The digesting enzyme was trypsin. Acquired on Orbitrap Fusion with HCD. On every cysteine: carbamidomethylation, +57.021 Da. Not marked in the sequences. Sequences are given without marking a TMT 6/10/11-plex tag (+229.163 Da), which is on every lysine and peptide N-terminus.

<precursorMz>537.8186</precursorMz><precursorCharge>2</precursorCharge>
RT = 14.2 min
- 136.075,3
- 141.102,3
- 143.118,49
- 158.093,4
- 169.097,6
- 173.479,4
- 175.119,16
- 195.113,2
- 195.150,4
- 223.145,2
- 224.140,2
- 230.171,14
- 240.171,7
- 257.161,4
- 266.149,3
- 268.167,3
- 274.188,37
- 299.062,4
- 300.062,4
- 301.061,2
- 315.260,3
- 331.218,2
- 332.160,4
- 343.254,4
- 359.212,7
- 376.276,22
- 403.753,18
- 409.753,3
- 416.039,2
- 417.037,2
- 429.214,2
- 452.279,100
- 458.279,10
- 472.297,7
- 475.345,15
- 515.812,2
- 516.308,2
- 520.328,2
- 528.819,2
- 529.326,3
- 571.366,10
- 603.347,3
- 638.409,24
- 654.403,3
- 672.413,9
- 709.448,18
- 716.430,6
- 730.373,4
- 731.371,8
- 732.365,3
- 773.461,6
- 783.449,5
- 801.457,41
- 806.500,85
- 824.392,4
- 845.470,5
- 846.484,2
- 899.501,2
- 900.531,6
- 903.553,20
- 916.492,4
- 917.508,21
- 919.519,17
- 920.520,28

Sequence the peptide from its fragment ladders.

The 2+ precursor ion, m/z 537.8186, has neutral mass 1073.623 Da.

y-ion series, C-terminus onward, starting at 19.018 (water plus a proton):
y1 175.119: +156.101 = R
y2 274.188: +99.069 = V
y 603.347: +329.159 = residues not identified by this step
y 716.430: +113.083 = L/I
Subtracting the last y ion from MH+: 358.20 = E with the terminal +229.16

b ions, from the N-terminus, starting at a proton (1.007):
b1 359.212: +358.205 = E with the terminal +229.16
b2 472.297: +113.085 = L/I
b3 571.366: +99.069 = V
b4 672.413: +101.047 = T
b5 801.457: +129.044 = E
b6 900.531: +99.074 = V
Spacing between the final b ion and MH+ minus water: 156.09 = R

The peptide that matches is ELVTEVR, with a calculated mass of 1073.628 Da. Telling L from I takes more than these masses.

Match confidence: probable
Peak assignments:
158.093: y1-NH3
175.119: y1
230.171: cleaved tag
257.161: y2-NH3
274.188: y2
331.218: a1
359.212: b1
472.297: b2
528.819: parent-H2O++
571.366: b3
603.347: y5
654.403: b4-H2O
672.413: b4
716.430: y6
773.461: a5
783.449: b5-H2O
801.457: b5
900.531: b6